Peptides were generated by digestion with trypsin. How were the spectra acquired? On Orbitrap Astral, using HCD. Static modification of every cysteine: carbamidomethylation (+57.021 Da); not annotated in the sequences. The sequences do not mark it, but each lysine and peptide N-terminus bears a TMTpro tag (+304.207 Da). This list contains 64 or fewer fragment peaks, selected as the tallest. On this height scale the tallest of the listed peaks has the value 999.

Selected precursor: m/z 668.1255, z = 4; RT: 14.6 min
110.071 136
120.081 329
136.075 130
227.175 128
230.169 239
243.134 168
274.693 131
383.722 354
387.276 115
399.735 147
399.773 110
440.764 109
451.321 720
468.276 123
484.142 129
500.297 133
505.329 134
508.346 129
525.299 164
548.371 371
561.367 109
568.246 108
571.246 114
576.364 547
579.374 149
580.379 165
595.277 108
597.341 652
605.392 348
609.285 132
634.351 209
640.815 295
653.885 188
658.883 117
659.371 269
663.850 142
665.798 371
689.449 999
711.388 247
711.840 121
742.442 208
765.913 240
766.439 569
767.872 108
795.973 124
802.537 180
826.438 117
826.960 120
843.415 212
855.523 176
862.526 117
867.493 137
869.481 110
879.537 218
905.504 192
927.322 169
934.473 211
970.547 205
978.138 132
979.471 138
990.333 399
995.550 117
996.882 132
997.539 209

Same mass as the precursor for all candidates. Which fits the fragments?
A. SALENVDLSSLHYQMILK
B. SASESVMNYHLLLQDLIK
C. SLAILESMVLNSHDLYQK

C
For the b and y ions, the match counts are 2 for A, 1 for B and 12 for C.

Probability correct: 0.99
Interpreted peaks: 110.07 imm(H), 136.08 imm(Y), 451.32 y1, 505.33 b2, 548.37 a3, 561.37 y2-H2O, 576.36 b3, 579.37 y2, 689.45 b4, 711.39 y9++, 742.44 y3, 802.54 b5, 826.44 y11++, 855.52 y4, 934.47 y13++, 970.55 y5